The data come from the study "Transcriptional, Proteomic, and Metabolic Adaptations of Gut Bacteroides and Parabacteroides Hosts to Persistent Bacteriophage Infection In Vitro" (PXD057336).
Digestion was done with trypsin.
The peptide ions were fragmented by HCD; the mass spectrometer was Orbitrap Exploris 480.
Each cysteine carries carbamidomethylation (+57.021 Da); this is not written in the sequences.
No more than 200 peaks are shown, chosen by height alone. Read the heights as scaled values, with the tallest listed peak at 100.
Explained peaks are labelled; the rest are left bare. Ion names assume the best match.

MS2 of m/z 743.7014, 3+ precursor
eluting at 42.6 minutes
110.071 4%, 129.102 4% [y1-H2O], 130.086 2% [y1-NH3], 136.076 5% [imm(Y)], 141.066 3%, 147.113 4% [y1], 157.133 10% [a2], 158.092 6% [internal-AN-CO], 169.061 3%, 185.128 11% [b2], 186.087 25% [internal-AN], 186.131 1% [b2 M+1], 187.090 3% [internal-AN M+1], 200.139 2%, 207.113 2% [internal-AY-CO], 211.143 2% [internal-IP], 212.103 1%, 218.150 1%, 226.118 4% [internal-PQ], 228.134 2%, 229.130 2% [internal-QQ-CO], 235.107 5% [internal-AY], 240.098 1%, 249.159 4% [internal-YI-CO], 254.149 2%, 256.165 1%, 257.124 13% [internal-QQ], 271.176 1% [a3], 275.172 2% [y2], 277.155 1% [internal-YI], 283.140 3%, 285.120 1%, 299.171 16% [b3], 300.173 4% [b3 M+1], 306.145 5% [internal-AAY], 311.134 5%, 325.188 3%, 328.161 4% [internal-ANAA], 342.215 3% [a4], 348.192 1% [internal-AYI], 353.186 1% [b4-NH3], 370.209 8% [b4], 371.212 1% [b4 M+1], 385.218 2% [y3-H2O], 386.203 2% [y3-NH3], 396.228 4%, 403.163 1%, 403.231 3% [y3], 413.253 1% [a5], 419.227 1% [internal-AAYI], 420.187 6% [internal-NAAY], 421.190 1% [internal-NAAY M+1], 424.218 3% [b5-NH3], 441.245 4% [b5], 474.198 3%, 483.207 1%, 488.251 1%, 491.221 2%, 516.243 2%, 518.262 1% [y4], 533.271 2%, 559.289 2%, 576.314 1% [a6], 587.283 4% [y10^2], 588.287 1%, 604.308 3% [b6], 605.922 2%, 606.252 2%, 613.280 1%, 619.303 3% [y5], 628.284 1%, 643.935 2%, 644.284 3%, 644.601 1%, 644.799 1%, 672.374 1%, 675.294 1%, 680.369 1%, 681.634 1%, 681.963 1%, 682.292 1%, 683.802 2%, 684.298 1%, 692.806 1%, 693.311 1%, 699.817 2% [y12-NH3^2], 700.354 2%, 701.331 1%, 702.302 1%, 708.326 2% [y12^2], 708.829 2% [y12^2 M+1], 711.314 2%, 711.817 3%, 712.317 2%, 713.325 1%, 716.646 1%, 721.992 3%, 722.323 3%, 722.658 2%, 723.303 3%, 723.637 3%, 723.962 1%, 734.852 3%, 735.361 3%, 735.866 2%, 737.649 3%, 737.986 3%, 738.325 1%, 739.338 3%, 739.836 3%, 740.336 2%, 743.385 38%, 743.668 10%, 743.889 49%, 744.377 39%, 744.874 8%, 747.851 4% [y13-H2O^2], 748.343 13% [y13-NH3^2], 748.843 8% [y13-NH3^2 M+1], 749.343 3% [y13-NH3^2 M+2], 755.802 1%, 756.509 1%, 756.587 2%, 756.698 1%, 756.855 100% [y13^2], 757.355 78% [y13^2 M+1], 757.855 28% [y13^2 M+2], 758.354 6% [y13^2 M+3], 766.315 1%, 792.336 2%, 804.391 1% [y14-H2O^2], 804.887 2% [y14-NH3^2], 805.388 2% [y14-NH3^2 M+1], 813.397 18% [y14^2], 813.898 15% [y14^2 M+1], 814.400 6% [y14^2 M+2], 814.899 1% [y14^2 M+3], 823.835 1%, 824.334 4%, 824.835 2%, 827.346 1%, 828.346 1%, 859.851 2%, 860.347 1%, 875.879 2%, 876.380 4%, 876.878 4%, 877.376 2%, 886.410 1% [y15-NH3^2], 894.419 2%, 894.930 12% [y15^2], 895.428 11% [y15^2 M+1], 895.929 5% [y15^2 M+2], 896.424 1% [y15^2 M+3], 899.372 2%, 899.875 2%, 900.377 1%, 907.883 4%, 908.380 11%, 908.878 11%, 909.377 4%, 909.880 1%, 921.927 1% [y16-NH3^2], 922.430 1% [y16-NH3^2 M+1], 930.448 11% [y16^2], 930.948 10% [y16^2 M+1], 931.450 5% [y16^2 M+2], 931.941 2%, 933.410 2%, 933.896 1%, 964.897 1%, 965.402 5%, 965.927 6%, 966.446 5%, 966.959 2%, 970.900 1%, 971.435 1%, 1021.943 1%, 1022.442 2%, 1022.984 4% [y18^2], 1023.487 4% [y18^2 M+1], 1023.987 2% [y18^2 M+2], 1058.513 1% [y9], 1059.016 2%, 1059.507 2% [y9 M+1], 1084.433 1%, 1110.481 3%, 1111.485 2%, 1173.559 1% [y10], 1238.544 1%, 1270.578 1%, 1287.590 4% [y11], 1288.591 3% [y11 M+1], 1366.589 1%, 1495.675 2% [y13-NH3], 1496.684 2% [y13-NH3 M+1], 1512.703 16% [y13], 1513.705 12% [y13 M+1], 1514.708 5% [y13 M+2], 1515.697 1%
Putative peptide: LANAAYIPQNDNT[-18.0106]NKTDQQK
Confidence: 0.50
Other candidates: LANAAYIPQND[-18.0106]NTNKTDQQK, 0.30
The site of the modification is ambiguous.